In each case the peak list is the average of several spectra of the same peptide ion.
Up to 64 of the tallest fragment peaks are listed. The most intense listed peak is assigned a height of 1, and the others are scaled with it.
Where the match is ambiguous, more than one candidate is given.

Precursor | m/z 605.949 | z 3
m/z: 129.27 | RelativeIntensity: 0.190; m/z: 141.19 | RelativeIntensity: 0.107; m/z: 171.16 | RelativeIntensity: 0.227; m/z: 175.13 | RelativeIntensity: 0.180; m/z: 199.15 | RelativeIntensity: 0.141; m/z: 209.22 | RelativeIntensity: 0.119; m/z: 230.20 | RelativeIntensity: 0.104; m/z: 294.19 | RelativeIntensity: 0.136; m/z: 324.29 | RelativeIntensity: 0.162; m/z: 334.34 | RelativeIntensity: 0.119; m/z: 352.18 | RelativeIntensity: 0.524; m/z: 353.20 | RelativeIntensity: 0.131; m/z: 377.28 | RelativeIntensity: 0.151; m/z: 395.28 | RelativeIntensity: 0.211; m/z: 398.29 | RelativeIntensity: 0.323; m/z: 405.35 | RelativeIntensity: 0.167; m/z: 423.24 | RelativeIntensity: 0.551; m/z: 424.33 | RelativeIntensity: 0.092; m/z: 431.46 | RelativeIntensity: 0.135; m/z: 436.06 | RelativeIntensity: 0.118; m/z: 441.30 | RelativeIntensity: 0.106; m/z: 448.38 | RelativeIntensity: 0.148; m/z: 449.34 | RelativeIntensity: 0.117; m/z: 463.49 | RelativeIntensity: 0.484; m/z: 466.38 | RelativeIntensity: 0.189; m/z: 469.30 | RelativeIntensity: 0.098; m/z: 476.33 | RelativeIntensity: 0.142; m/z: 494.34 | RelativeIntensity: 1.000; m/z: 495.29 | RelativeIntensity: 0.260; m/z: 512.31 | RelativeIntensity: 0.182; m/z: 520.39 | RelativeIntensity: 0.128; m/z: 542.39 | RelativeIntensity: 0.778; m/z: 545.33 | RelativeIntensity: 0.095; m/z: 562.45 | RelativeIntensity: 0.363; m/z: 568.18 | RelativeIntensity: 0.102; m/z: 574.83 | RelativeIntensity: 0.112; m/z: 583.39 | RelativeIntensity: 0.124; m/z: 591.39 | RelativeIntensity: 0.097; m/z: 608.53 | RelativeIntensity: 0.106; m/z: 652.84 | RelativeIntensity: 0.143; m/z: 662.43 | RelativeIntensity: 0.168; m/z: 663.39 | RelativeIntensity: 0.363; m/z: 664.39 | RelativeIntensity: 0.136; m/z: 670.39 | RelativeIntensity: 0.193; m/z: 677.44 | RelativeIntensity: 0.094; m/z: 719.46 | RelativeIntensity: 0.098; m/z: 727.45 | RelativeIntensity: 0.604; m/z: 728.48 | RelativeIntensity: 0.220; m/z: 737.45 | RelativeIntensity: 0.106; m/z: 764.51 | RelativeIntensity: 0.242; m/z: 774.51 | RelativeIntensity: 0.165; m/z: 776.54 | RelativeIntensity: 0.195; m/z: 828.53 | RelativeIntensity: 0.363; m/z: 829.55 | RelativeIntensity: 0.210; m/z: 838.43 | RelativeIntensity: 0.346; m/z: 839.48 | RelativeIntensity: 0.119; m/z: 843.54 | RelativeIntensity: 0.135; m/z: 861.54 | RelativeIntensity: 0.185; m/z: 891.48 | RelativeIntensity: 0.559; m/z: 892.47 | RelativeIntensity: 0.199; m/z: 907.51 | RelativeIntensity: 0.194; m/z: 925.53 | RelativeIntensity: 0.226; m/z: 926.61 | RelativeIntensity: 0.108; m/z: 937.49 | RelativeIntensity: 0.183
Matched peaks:
- 294.19: y2 +FK
- 441.30: y3 +M(+15.99)
- 512.31: y4 +A
- 583.39: y5 +A
- 670.39: y6 +S
- 727.45: y7 +G
- 828.53: y8 +T
- 925.53: y9 +P
- 463.49: y9^2
- 352.18: b3 +VDH
- 423.24: b4 +A
- 494.34: b5 +A
- 591.39: b6 +P
- 662.43: b7 +A
- 719.46: b8 +G
- 776.54: b9 +G
- 891.48: b10 +D
- 545.33: b12^2 +PT
- 476.33: b5-H2O
- 608.53: b14-H2O^2
- 324.29: a3
- 395.28: a4
- 652.84: b15^2 or y14-H2O^2
- 353.20: b3 M+1
- 424.33: b4 M+1
- 495.29: b5 M+1
- 728.48: y7 M+1
- 829.55: y8 M+1
- 892.47: b10 M+1
- 926.61: y9 M+1
Peptide call: VDHAAPAGGDPTGSAAM(+15.99)FK, almost certain
Mods: oxidation on M17
Order taken from the database: V1-H3, F18-K19

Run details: The sample analysed here came from Zea mays. How were the ions fragmented? By HCD. MS2 resolution: low (0.5 m/z tolerance).